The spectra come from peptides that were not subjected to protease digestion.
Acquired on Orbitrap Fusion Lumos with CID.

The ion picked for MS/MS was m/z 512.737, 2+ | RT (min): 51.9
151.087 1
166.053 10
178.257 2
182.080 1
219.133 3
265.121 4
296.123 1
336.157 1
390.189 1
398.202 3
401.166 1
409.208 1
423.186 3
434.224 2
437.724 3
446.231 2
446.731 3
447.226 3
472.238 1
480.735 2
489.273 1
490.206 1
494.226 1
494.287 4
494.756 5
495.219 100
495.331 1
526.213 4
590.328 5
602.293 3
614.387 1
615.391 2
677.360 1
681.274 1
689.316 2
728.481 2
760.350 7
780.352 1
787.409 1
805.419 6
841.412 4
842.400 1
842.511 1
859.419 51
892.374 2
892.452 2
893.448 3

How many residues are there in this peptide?
The peptide has 9 residues.

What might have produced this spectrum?
1. FPVESEAVM[Oxidation] - firm

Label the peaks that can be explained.
y1 +M[Oxidation] 166.053 | y2 +V 265.121 | y3 +A 336.157 | y6 +ESE 681.274 | b6 689.316 | b7 +A 760.350 | b8 +V 859.419 | b8-H2O 841.412 | precursor-CH4SO²⁺ 480.735
Apparently also in the isolation window: LPHLESQSL [z=2] - y2 219.133 | y4 434.224 | b5 590.328 | b6 677.360 | b7 805.419 | b8 892.452